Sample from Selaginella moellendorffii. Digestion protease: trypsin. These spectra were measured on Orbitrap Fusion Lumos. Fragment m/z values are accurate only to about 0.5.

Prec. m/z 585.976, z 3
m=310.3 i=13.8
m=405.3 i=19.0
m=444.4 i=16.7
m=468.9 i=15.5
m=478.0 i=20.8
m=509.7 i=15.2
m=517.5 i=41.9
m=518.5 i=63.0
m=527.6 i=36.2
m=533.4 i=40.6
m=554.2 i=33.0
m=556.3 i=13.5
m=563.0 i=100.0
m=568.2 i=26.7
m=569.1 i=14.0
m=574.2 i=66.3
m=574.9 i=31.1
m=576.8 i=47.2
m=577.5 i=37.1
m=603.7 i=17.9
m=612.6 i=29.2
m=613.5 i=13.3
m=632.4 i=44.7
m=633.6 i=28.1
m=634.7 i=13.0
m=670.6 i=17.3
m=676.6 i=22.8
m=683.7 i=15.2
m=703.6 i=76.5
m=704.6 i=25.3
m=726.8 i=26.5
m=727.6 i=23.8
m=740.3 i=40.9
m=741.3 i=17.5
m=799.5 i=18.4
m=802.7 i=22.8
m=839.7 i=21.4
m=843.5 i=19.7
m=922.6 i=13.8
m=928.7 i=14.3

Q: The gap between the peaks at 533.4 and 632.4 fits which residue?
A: The residue matching the gap of 99.0 is valine (V), residue mass 99.1.

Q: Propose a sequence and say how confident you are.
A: QFHNINISVAVQTER
Estimated confidence: 0.99

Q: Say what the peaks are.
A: 563.0 is b10^2; 703.6 is y6; 518.5 is b9-H2O^2; 632.4 is y5; 533.4 is y4; 527.6 is b9^2 or b4; 554.2 is b10-H2O^2; 612.6 is b11^2 or a5; 704.6 is y6+i; 676.6 is b12^2; 802.7 is y7; 478.0 is b8^2; 405.3 is y3; 468.9 is b8-H2O^2

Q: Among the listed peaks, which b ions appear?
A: b8, b10 and b12.